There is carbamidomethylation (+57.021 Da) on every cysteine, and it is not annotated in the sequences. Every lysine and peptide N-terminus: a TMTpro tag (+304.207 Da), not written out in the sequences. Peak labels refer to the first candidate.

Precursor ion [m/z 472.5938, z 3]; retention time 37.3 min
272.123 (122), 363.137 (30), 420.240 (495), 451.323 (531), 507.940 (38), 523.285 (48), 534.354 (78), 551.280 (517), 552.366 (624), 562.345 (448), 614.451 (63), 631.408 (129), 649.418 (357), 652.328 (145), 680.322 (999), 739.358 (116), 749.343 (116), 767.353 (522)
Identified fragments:
451.32	y1 +K
552.37	y2 +T
649.42	y3 +P
420.24	b1 +D
551.28	b2 +M
680.32	b3 +E
767.35	b4 +S
534.35	y2-H2O
631.41	y3-H2O
749.34	b4-H2O
523.29	a2
652.33	a3
739.36	a4
Sequence: DMESPTK
P(correct): 0.99
Lower-ranked matches: none
Mods: only the fixed ones
Precursor error: -1.9 ppm
Matched intensity: 87%
Cleavages seen: 6 of 6
Source protein: Microtubule-associated protein 4 (MAP4, P27816)

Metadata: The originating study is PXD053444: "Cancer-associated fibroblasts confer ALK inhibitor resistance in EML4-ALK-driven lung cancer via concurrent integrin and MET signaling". Organism(s): Homo sapiens. The study asks how cancer-associated fibroblasts make EML4-ALK-driven non-small cell lung cancer cells resistant to ALK kinase inhibitors. Cell-type-specific labelling with amino acid precursors (CTAP) was combined with TMTpro 16-plex expression proteomics to compare cancer cells in monoculture and in coculture with fibroblasts, treated with vehicle (DMSO) or an ALK inhibitor, with 4 replicates each. All runs here are high-pH fractions of one multiplexed pool. The sample: run type: fraction series; extract: whole proteome (no phospho-enrichment); tmt channels: vehicle (DMSO) or ALK inhibitor (AL1), monoculture or coculture with fibroblasts, 4 replicates each; fraction: 10. Digestion of the proteins employed trypsin. Instrument = Q Exactive.